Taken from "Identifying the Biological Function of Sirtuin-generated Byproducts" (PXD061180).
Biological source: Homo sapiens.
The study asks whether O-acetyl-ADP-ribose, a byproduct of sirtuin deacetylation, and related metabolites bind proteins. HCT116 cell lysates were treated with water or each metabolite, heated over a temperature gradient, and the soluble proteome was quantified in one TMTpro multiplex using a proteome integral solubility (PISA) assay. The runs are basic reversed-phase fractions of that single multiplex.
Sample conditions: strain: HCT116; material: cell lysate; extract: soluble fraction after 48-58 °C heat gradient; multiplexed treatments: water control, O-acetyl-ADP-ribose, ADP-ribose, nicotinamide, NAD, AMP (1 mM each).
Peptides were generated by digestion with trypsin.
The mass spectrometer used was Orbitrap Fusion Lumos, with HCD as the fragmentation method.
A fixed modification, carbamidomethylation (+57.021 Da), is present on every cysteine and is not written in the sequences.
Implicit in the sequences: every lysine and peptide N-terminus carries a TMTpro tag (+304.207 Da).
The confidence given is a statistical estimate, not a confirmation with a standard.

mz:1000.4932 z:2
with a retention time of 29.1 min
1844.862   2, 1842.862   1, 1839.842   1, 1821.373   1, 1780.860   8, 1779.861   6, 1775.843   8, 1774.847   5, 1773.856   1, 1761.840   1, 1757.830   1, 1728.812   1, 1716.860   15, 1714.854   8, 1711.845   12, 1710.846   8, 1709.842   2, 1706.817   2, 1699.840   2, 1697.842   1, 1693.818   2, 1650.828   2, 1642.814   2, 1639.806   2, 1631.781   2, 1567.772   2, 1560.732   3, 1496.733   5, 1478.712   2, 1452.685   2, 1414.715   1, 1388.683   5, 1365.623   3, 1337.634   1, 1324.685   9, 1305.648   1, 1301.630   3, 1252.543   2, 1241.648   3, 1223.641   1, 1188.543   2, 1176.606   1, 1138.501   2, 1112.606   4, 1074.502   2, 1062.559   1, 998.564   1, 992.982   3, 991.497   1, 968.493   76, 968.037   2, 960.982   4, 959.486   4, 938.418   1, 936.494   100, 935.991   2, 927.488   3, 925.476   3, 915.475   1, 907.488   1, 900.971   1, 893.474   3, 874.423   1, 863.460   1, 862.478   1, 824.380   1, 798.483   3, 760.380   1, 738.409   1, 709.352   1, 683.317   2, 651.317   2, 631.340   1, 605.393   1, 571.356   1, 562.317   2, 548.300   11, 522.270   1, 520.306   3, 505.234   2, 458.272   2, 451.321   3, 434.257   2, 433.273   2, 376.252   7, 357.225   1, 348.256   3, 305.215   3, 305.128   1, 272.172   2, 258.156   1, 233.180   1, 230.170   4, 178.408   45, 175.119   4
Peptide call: AGDM(ox)ENAENILTVM(ox)R [90%]
Mods: oxidation on M4 and oxidation on M14
Elemental formula: C75[13C]7H139N21[15N]2O30S2
Share of listed intensity explained: 35%
Cleavages seen: 11 of 14
Organism: Homo sapiens
Annotated peaks: y1 = 175.12 | y2-CH4SO = 258.16 | y2-NH3 = 305.13 | intact tag = 305.22 | a1 = 348.26 | y3-CH4SO = 357.23 | b1 = 376.25 | b2 = 433.27 | y4-CH4SO = 458.27 | a3 = 520.31 | y4 = 522.27 | b3 = 548.30 | y5-CH4SO = 571.36 | b4-CH4SO = 631.34 | b5-CH4SO = 760.38 | y7-CH4SO = 798.48 | b5 = 824.38 | y7 = 862.48 | b6-CH4SO = 874.42 | b6 = 938.42 | p-CH4SO 2+ = 968.49 | y9-CH4SO = 998.56 | y9 = 1062.56 | b8-CH4SO = 1074.50 | y10-CH4SO = 1112.61 | b8 = 1138.50 | y10 = 1176.61 | b9-CH4SO = 1188.54 | y11-CH4SO = 1241.65 | b9 = 1252.54 | b10-CH4SO = 1301.63 | y11 = 1305.65 | a10 = 1337.63 | b10 = 1365.62 | y12-CH4SO = 1388.68 | b11-CH4SO = 1414.72 | y12 = 1452.69 | b11 = 1478.71 | y14-CH4SO = 1560.73